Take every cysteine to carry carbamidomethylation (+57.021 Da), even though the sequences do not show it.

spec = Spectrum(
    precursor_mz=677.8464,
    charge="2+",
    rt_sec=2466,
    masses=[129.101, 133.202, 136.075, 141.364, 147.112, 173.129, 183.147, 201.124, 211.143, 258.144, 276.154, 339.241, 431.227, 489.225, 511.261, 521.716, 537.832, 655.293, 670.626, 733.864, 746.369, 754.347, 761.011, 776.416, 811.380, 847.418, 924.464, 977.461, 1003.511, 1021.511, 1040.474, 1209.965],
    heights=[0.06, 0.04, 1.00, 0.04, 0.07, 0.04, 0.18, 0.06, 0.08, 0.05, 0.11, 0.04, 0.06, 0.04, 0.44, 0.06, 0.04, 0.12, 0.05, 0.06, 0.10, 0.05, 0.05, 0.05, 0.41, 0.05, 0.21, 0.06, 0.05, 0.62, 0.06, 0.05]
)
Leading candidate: LGYPLGVTYDEK
Conf.: 99%
Calculated monoisotopic mass: 1353.6816 Da
Precursor error: -2.5 ppm
Explained intensity: 81%
Protein match: RING-type domain-containing protein (CELE_R74.8, O45722)
Protein positions: 204-215
Organism: Caenorhabditis elegans
Precursor neutral mass: 1353.678 Da
Fragment assignments: imm. Y (136.075); y9 (1021.511); y9^2+ (511.261); y7 (811.380); y8 (924.464); int PL-28 (183.147); y5 (655.293); y2 (276.154); int PL (211.143); y1 (147.112); y1-18 (129.101); int VT (201.124); b4 (431.227); y9-18 (1003.511); y2-18 (258.144); int VT-28 (173.129)

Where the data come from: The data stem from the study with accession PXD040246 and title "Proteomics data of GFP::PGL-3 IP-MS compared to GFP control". Species: Caenorhabditis elegans. The digesting enzyme was trypsin. Precursors were fragmented using HCD; instrument: Orbitrap Exploris 480.